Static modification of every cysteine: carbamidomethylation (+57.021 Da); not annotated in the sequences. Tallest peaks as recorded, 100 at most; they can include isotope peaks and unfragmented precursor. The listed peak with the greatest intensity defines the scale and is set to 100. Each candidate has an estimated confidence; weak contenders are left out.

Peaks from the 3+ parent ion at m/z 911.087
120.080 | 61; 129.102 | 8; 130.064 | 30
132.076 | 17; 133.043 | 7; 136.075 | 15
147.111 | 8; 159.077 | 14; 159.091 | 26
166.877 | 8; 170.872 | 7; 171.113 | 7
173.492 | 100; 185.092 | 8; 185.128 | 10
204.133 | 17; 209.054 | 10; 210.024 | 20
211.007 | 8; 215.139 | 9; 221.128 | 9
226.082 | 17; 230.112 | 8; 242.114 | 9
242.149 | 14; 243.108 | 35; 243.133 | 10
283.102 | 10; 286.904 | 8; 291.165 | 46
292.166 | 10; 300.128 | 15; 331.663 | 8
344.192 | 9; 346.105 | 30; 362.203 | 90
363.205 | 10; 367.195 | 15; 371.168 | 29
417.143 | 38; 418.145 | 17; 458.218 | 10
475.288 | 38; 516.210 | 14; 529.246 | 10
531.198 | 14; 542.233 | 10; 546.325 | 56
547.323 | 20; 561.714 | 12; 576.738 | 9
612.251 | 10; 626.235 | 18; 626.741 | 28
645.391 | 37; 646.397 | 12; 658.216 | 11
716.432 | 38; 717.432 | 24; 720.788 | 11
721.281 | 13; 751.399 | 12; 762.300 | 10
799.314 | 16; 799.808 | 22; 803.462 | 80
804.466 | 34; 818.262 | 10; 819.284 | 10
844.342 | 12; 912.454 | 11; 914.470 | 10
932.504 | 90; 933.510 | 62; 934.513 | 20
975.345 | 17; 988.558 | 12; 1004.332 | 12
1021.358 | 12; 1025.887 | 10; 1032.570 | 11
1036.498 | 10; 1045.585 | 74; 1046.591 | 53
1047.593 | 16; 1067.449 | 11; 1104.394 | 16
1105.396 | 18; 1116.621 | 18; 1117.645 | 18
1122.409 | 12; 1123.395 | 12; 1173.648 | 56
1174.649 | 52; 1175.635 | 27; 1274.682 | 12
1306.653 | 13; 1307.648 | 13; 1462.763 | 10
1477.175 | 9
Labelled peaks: immonium F at 120.08, y1-H2O at 129.10, immonium C(cam) at 133.04, y1 at 147.11, TG internal at 159.08, immonium W at 159.09, AV internal at 171.11, AL internal at 185.13, y2 at 204.13, LE-CO internal at 215.14, b2-NH3 at 226.08, TGA internal at 230.11, GAL internal at 242.15, b2 at 243.11, LE internal at 243.13, b3-NH3 at 283.10, y3 at 291.17, y3 13C at 292.17, b3 at 300.13, y4-H2O at 344.19, y4 at 362.20, y4 13C at 363.21, b4 at 371.17, y5 at 475.29, b5 at 531.20, y6 at 546.33, y7 at 645.39, y7 13C at 646.40, b7-NH3 at 658.22, y8 at 716.43, y8 13C at 717.43, y9 at 803.46, y9 13C at 804.47, b8-NH3 at 818.26, y10 at 932.50, y10 13C at 933.51, y10 13C2 at 934.51, b9-NH3 at 1004.33, b9 at 1021.36, y11 at 1045.59, y11 13C at 1046.59, y11 13C2 at 1047.59, b10-H2O at 1104.39, b10-NH3 at 1105.40, y12 at 1116.62, b10 at 1122.41, y13 at 1173.65, y13 13C at 1174.65, y14 at 1274.68, y16 at 1462.76
Candidate: NQGACGSCWTFSTTGALESAVAIASGK
Reliability: 99%
Explained intensity: 63%
Backbone bonds with an ion: 21 of 26
From protein: Pro-cathepsin H (Ctsh, P49935)
Taxon: Mus musculus

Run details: The sample was prepared from Mus musculus. Digestion protease: trypsin. The fragmentation method was HCD, and the measurements were made on Orbitrap Fusion Lumos.